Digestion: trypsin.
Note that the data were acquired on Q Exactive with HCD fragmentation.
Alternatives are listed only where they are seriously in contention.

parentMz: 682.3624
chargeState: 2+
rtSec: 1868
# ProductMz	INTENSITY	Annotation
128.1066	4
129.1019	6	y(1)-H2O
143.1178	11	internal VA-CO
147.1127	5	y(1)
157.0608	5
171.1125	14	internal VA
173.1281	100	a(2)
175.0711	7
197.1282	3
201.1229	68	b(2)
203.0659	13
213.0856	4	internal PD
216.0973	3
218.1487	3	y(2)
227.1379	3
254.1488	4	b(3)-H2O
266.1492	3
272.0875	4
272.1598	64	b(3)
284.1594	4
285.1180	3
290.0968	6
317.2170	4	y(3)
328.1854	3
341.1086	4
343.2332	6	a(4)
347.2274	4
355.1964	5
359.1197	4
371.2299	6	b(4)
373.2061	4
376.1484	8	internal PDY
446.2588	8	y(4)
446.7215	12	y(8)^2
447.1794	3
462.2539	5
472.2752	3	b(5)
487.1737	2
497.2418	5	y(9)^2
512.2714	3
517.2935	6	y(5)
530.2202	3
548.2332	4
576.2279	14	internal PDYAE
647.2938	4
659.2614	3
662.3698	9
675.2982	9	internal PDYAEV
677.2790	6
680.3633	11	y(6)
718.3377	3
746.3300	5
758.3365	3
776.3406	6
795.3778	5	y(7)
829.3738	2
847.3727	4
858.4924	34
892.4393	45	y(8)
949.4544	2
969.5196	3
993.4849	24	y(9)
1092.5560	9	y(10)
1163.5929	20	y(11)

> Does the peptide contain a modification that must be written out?
No.

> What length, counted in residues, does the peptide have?
It has 13 residues.

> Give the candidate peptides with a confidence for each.
TVAVTPDYAEVAK 0.99

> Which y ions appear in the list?
y1, y2, y3, y4, y5, y6, y7, y8, y9, y10 and y11.

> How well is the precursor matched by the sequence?
Computed m/z 682.3588, giving +5.2 ppm error.